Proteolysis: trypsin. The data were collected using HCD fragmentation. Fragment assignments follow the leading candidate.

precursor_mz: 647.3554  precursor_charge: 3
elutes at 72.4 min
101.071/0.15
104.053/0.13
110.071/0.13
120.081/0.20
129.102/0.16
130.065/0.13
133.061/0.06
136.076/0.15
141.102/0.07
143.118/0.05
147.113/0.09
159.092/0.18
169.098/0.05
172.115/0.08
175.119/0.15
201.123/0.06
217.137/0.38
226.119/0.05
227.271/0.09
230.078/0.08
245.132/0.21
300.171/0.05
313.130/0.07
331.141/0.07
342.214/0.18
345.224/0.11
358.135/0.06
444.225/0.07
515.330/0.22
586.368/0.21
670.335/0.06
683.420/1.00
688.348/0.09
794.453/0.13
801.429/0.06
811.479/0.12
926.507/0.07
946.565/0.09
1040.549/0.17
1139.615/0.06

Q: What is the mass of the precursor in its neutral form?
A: Using (m/z − 1.00728) × 3, the mass is 1939.044 Da.

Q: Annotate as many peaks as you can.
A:
101.071 → Imm-Q
104.053 → Imm-M
141.102 → internal PA-28
159.092 → Imm-W
169.098 → internal PA
175.119 → y1
217.137 → a2
226.119 → internal QP
230.078 → internal ND
245.132 → b2
300.171 → internal WL
313.130 → internal GSW-18
331.141 → internal GSW
342.214 → y7^2
345.224 → y3
358.135 → internal NDQ
444.225 → internal IGSW
515.330 → y5
586.368 → y6
670.335 → b6-18
683.420 → y7
688.348 → b6
794.453 → y8-17
801.429 → b7
811.479 → y8
926.507 → y9
1040.549 → y10
1139.615 → y11

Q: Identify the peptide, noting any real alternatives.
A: MLIGSWLVNDQPAGIGIR [99%]

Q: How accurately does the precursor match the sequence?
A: Expected m/z 647.3523; deviation +4.8 ppm.

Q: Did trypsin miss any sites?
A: No site was missed.

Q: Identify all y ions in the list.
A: y1, y3, y5, y6, y7, y8, y9, y10 and y11.